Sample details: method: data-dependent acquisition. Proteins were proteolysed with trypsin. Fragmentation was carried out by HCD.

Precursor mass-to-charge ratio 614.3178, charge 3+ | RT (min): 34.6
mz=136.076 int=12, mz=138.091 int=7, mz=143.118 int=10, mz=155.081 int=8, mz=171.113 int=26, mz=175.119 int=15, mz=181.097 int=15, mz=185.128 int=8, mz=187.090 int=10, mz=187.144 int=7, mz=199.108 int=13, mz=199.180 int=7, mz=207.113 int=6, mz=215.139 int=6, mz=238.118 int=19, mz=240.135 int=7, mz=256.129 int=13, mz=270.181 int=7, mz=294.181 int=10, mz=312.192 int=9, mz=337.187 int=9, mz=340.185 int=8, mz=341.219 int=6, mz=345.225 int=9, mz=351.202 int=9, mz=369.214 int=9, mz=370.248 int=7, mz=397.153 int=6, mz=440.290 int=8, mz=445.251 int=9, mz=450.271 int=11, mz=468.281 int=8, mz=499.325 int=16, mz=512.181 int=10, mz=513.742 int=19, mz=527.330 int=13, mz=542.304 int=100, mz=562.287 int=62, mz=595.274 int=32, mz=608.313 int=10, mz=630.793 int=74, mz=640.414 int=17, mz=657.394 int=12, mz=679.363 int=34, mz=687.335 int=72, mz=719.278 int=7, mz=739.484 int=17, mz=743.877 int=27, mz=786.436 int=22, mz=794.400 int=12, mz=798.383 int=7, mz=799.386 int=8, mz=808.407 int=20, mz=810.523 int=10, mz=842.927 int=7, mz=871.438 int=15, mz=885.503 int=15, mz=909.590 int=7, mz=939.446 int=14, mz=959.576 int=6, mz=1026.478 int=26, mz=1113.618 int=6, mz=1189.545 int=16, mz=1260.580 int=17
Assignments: 136.08 [imm(Y)], 155.08 [internal GP], 171.11 [internal PT-CO], 175.12 [y1], 181.10 [internal PT-H2O], 185.13 [internal IA], 187.14 [internal TL-CO], 199.11 [internal PT], 215.14 [internal TL], 238.12 [internal GPT-H2O], 256.13 [internal GPT], 294.18 [internal PTL-H2O], 312.19 [internal PTL], 337.19 [b4-H2O], 340.19 [y7++], 369.21 [internal GPTL], 440.29 [a5], 445.25 [y5], 450.27 [b5-H2O], 468.28 [b5], 513.74 [y10++], 542.30 [y6], 562.29 [y16+++], 595.27 [y11++], 608.31 [prec-H2O+++], 630.79 [y12++], 679.36 [y7], 687.34 [y13++], 743.88 [y14++], 794.40 [y15++], 808.41 [y8], 842.93 [y16++], 871.44 [y17++], 939.45 [y9], 1026.48 [y10], 1189.55 [y11], 1260.58 [y12]
Match: VGPTLIAYSMEHPGAAAR (0.99)
Modifications: none
Explained intensity: 75%
Bonds covered: 14 of 17
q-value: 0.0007
Precursor neutral mass: 1839.932 Da
Residues the ladder does not order: G14-A17